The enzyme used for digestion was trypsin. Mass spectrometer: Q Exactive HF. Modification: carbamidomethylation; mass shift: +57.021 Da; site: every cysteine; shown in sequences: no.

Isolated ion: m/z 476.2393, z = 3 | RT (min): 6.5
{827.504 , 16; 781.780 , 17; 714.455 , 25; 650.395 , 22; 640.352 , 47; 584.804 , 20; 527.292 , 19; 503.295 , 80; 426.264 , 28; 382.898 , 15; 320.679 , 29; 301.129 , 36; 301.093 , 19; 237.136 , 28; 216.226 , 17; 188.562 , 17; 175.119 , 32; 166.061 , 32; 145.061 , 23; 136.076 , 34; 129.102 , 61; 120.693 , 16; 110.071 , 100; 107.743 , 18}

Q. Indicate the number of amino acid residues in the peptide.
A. Residues: 13.

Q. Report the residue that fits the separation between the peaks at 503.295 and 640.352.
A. Peak-to-peak difference 137.057; matches histidine (H), residue mass 137.059.

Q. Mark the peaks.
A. {"y1 +R": 175.119, "y4 +TNL": 503.295, "y5 +H": 640.352, "y5++": 320.679, "y9++": 527.292, "y10++ +D": 584.804, "b2 +SG": 145.061, "internal VH": 237.136, "Imm-H": 110.071}

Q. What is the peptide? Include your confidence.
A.
#1 SGNDKDAVHTNLR, confident

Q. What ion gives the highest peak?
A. The ion at m/z 110.071 is Imm-H, corresponding to the immonium ion of histidine.

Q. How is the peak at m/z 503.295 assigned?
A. What appears at m/z 503.295 is y4, namely the last 4 residues (TNLR), charge 1+.

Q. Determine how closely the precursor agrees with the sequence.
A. m/z calculated: 476.2393. Resulting error: 0.0 ppm.

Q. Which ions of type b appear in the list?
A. b2.